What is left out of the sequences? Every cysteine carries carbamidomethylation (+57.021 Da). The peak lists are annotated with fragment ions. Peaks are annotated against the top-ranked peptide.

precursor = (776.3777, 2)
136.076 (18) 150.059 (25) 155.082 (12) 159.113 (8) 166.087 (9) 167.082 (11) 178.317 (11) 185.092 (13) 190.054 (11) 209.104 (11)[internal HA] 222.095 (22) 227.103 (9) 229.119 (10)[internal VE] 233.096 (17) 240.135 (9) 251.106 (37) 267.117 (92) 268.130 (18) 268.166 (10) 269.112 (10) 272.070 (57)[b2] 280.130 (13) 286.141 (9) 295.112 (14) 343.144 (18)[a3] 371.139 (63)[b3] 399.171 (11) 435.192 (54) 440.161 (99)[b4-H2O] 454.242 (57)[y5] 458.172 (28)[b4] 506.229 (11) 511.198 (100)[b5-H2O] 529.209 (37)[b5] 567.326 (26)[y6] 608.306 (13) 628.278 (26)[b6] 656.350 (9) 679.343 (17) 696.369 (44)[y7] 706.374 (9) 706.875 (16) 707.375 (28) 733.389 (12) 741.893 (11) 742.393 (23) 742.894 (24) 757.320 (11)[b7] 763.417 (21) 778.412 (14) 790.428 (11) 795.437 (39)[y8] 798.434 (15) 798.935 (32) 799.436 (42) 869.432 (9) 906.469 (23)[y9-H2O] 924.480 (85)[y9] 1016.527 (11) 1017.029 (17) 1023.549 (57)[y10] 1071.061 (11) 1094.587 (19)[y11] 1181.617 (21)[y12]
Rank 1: (pyro)-QCVSAVEVEIHAGGL
Conf.: 99%
Mods: cyclisation to pyroglutamate on the N-terminus
Chemical formula: C66H106N18O23S
Monoisotopic mass: 1550.7399 Da
Intensity explained: 51%
Taxon: Homo sapiens
Residues the ladder does not order: Q1-C2, H11-L15

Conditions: Source species: Homo sapiens. The sample: method: Orbitrap Fusion Lumos, chymotrypsin digest, EThcD. Proteins were subjected to digestion with chymotrypsin. Ions fragmented via HCD.